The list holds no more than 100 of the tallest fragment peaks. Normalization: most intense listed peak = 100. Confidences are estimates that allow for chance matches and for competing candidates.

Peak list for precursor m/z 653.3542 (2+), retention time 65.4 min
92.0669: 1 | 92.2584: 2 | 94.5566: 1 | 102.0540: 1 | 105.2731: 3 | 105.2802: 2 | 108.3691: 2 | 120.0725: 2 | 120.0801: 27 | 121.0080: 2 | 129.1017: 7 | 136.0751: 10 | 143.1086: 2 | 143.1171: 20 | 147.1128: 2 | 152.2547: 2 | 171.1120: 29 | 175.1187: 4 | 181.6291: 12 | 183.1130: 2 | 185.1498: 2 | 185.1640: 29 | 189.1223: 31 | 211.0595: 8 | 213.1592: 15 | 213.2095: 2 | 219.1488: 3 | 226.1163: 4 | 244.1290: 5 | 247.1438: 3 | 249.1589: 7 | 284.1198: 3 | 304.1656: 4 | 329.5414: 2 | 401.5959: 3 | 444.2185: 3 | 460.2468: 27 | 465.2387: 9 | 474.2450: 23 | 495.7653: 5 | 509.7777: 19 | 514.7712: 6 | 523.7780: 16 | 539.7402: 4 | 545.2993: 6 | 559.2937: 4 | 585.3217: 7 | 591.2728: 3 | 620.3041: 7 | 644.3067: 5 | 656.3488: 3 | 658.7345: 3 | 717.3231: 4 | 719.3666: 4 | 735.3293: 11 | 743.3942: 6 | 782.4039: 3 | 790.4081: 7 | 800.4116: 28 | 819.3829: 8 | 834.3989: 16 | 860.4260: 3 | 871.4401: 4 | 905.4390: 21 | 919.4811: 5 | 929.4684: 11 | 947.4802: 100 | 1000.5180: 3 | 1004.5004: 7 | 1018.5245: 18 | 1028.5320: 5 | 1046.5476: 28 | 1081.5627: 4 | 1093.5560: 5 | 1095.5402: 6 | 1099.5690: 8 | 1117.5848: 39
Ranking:
#1 VLDKEGTGFVAVA | very strong
Modifications: none
Chemical formula: C59H96N14O19
Monoisotopic mass: 1304.6976 Da
Error: -2.9 ppm
Backbone bonds with an ion: 7 of 12
Termini: one end was not made by the enzyme
Marked peaks:
102.0540,E immonium
120.0801,F immonium
171.1120,y2-H2O
185.1640,a2
189.1223,y2
213.1592,b2
219.1488,int. FV-CO
244.1290,int. DK
247.1438,int. FV
304.1656,int. GFV
465.2387,b9-H2O++
474.2450,b9++
514.7712,b10-H2O++
523.7780,b10++
559.2937,b11++
585.3217,b5
743.3942,b7
782.4039,b8-H2O
800.4116,b8
919.4811,a9
929.4684,b9-H2O
947.4802,b9
1028.5320,b10-H2O
1046.5476,b10
1093.5560,y11
1099.5690,b11-H2O
1117.5848,b11

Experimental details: Taxon: Arabidopsis thaliana. The sample: genotype: DCS2 overexpression (YFP tag); treatment: immunoprecipitation bait DCS2 (YFP tag). The enzyme used for digestion was trypsin. The measurements used Orbitrap Fusion as the mass spectrometer and HCD for fragmentation.